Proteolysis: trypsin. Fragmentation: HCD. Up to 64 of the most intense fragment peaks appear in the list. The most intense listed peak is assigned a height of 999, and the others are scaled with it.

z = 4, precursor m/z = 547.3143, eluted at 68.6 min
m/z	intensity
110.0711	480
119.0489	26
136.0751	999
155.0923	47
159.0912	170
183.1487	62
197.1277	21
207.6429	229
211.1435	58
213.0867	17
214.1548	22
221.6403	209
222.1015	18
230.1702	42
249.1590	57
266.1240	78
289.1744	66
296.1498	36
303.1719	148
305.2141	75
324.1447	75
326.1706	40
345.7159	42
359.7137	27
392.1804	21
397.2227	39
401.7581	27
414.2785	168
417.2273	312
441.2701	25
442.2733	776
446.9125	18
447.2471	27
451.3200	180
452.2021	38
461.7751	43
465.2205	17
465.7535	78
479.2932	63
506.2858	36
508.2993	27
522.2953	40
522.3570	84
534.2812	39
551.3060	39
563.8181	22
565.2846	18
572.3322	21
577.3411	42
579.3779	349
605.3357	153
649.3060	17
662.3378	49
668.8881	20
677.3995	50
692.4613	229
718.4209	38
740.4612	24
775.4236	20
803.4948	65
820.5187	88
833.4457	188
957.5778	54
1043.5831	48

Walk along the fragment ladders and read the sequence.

A precursor at m/z 547.3143 with charge 4+ means a neutral mass of 2185.228 Da.

With water plus a proton (19.018) as the starting point, the y ladder from the C-terminus reads:
y1 451.3200: +432.3022 = K(+304.21)
y2 522.3570: +71.0370 = A
y3 579.3779: +57.0209 = G
y4 692.4613: +113.0834 = L/I
y5 820.5187: +128.0574 = Q
y6 957.5778: +137.0591 = H
Mass difference, last y ion to MH+: 1228.66 = a gap, left open

b ladder from the N-terminus, baseline proton = 1.007:
b1 442.2733: +441.2660 = H with the terminal +304.21
b2 605.3357: +163.0624 = Y
b3 718.4209: +113.0852 = L/I
b4 833.4457: +115.0248 = D
b6 1043.5831: +210.1374 = maybe L/I + P; order not shown

Across the two ladders, b 1043.5831 to the complement of y 957.5778: 186.08 = W

These singly charged ions give only part of the sequence: [TMTpro]-HYLD[210.1374 Da]WHQLGAK[TMTpro]. Leu and Ile weigh the same, so both are written L.

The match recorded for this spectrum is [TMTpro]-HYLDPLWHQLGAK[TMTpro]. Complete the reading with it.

210.1374: PL, 210.137 by calculation
The peptide's calculated mass is 2185.229 Da.

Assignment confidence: 0.99
Interpreted peaks: imm(H) = 110.0711, imm(Y) = 136.0751, imm(W) = 159.0912, int(PL-CO) = 183.1487, int(PL) = 211.1435, int(DP) = 213.0867, b1++ = 221.6403, int(HQ) = 266.1240, int(WH-CO) = 296.1498, b2++ = 303.1719, intact tag = 305.2141, int(WH) = 324.1447, int(LDP) = 326.1706, b3++ = 359.7137, int(YLD) = 392.1804, int(PLW) = 397.2227, a1 = 414.2785, b4++ = 417.2273, b1 = 442.2733, y1 = 451.3200, int(WHQ) = 452.2021, b5++ = 465.7535, y6++ = 479.2932, b6++ = 522.2953, y2 = 522.3570, int(PLWH) = 534.2812, y7-NH3++ = 563.8181, int(LWHQ) = 565.2846, y7++ = 572.3322, a2 = 577.3411, y3 = 579.3779, b2 = 605.3357, int(PLWHQ) = 662.3378, y9-NH3++ = 668.8881, y9++ = 677.3995, y4 = 692.4613, b3 = 718.4209, int(PLWHQL) = 775.4236, y5-NH3 = 803.4948, y5 = 820.5187, b4 = 833.4457, y6 = 957.5778, b6 = 1043.5831